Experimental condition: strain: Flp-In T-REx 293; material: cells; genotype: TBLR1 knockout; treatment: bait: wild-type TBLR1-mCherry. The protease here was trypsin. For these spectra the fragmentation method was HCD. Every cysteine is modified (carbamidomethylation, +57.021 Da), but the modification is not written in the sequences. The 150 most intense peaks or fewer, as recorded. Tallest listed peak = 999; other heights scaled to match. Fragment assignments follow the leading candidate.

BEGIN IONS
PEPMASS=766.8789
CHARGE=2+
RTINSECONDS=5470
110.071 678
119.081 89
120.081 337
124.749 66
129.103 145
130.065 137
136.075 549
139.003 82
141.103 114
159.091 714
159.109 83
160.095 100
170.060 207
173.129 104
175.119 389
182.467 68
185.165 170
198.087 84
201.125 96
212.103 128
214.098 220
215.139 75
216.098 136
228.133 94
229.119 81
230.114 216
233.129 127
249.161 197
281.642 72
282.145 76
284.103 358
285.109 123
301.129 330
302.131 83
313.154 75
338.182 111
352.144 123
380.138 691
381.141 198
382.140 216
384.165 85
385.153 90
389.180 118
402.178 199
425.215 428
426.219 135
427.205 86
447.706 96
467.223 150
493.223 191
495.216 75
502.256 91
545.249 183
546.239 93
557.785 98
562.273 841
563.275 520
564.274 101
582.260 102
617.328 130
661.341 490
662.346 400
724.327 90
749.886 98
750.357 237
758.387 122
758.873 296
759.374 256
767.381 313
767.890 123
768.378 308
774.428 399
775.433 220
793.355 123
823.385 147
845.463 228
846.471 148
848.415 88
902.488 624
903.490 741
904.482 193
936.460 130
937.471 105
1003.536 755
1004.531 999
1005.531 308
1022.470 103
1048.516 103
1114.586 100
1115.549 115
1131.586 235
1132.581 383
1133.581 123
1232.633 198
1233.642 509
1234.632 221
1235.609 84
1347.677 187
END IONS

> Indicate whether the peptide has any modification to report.
No modification to report.

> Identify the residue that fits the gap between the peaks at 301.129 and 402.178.
Delta = 101.049; match: threonine (T) (residue mass 101.048).

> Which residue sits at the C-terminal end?
Arginine, symbol R.

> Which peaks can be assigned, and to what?
562.273 [y4], 1003.536 [y9], 159.091 [imm W], 110.071 [imm H], 902.488 [y8], 136.075 [imm Y], 563.275 [y4 isotope], 661.341 [y5], 425.215 [y3], 662.346 [y5 isotope], 774.428 [y6], 175.119 [y1], 284.103 [b2-17], 301.129 [b2], 1131.586 [y10], 845.463 [y7], 775.433 [y6 isotope], 230.114 [int. TQ], 402.178 [b3], 1232.633 [y11], 545.249 [y4-17], 846.471 [y7 isotope], 216.098 [int. NT], 426.219 [y3 isotope], 212.103 [int. TQ-18], 285.109 [b2-17 isotope], 338.182 [y2], 564.274 [y4 2nd isotope], 160.095 [imm W isotope], 557.785 [y10-17^2], 385.153 [b3-17], 384.165 [b3-18], 198.087 [int. NT-18], 302.131 [b2 isotope]

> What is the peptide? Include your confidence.
WNTQTGALVHSYR
Reliability: fairly confident, 90%